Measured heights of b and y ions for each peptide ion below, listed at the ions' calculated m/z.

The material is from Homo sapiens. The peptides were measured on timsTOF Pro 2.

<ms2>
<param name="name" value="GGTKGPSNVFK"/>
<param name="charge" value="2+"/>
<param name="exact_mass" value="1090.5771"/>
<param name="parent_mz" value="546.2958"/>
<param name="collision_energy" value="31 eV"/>
<Mz>294.181 393.250 401.214 585.299 594.325 691.377 699.342 748.399 798.410 876.494 945.479</Mz>
<h>83 55 67 80 39 53 75 20 100 80 26</h>
<ion>"y2" "y3" "b5" "b7" "y5" "y6" "b8" "y7" "b9" "y8" "b10"</ion>
</ms2>

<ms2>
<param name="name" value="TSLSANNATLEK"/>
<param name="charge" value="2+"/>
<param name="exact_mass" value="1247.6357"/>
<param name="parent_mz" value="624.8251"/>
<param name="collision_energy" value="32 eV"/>
<Mz>389.203 389.239 490.287 561.324 574.283 675.367 759.363 789.410 860.447 947.479 1060.563 1102.537 1147.595</Mz>
<h>31 65 35 49 48 35 49 26 21 100 34 13 36</h>
<ion>"b4" "y3" "y4" "y5" "b6" "y6" "b8" "y7" "y8" "y9" "y10" "b11" "y11"</ion>
</ms2>

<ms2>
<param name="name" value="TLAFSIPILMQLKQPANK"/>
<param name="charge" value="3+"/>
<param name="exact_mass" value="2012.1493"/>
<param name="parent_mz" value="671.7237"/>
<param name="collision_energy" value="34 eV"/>
<Mz>429.246 520.277 557.304 585.837 685.399 690.905 730.413 798.483 864.497 900.016 926.542 1380.803</Mz>
<h>47 49 45 100 57 75 46 8 66 55 32 17</h>
<ion>"y4" "b5" "y5" "y10(2+)" "y6" "y12(2+)" "b7" "y7" "y15(2+)" "y16(2+)" "y8" "y12"</ion>
</ms2>

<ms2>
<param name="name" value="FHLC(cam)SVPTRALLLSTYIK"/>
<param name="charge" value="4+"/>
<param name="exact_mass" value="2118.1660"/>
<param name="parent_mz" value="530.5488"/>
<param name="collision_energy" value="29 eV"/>
<Mz>285.135 398.219 423.260 524.308 558.249 611.340 639.893 641.840 645.281 688.419 698.382 724.424 744.350</Mz>
<h>24 37 67 6 21 93 100 84 34 72 47 38 55</h>
<ion>"b2" "b3" "y3" "y4" "b4" "y5" "y11(2+)" "b11(2+)" "b5" "y12(2+)" "b12(2+)" "y6" "b6"</ion>
</ms2>

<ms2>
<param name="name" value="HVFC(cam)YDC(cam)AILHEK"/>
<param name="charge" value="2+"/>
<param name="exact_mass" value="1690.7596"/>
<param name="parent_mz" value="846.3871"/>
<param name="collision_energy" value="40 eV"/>
<Mz>237.135 276.155 544.234 707.297 822.324 870.450 985.477 1148.541 1279.560 1455.640 1554.708</Mz>
<h>67 94 65 68 55 59 65 36 45 19 100</h>
<ion>"b2" "y2" "b4" "b5" "b6" "y7" "y8" "y9" "b10" "y11" "y12"</ion>
</ms2>

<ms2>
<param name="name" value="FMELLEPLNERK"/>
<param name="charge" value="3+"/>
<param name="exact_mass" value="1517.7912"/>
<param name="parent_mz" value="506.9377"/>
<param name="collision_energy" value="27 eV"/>
<Mz>279.116 378.722 408.159 432.257 443.243 499.785 521.243 546.299 556.327 620.848 634.327 659.383 686.369 686.850 756.436 763.370 885.479 998.563 1111.647</Mz>
<h>37 65 90 9 41 61 42 44 60 63 18 37 42 79 100 25 45 45 22</h>
<ion>"b2" "y6(2+)" "b3" "y3" "y7(2+)" "y8(2+)" "b4" "y4" "y9(2+)" "y10(2+)" "b5" "y5" "y11(2+)" "b11(2+)" "y6" "b6" "y7" "y8" "y9"</ion>
</ms2>

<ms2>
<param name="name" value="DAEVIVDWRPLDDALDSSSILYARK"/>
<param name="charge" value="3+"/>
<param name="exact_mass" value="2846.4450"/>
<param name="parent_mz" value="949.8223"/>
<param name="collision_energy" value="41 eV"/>
<Mz>316.114 374.251 415.182 512.793 528.266 537.314 542.775 570.306 627.335 650.398 742.362 763.482 777.394 798.389 850.515 882.462 912.444 937.547 955.960 960.513 1024.579 1053.553 1084.542 1099.534 1111.066 1139.605 1160.600 1217.142 1266.677</Mz>
<h>29 25 28 100 29 27 38 43 51 29 67 14 36 97 33 68 45 39 27 18 35 57 51 35 37 30 49 99 66</h>
<ion>"b3" "y3" "b4" "y9(2+)" "b5" "y4" "b9(2+)" "y10(2+)" "b6" "y5" "b7" "y6" "y14(2+)" "b14(2+)" "y7" "y16(2+)" "b16(2+)" "y8" "b17(2+)" "y17(2+)" "y9" "y18(2+)" "b9" "b20(2+)" "y19(2+)" "y10" "y20(2+)" "y21(2+)" "y22(2+)"</ion>
</ms2>

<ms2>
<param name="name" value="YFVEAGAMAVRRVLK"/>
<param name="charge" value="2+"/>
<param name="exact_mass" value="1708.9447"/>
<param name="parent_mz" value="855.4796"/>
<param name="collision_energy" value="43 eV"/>
<Mz>311.139 515.366 539.250 841.573 1043.651 1100.672</Mz>
<h>100 77 30 42 53 35</h>
<ion>"b2" "y4" "b4" "y7" "y9" "y10"</ion>
</ms2>

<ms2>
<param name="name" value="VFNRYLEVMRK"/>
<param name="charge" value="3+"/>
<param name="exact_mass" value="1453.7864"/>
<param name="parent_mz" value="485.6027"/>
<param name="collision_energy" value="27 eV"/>
<Mz>247.144 331.686 340.679 388.228 434.254 469.760 517.288 533.323 547.811 604.832 662.365 678.366 680.352 775.449 793.436 922.478 938.513 1021.547</Mz>
<h>31 8 44 25 27 36 47 28 42 100 42 30 11 21 38 40 24 27</h>
<ion>"b2" "y5(2+)" "b5(2+)" "y6(2+)" "y3" "y7(2+)" "b4" "y4" "y8(2+)" "y9(2+)" "y5" "y10(2+)" "b5" "y6" "b6" "b7" "y7" "b8"</ion>
</ms2>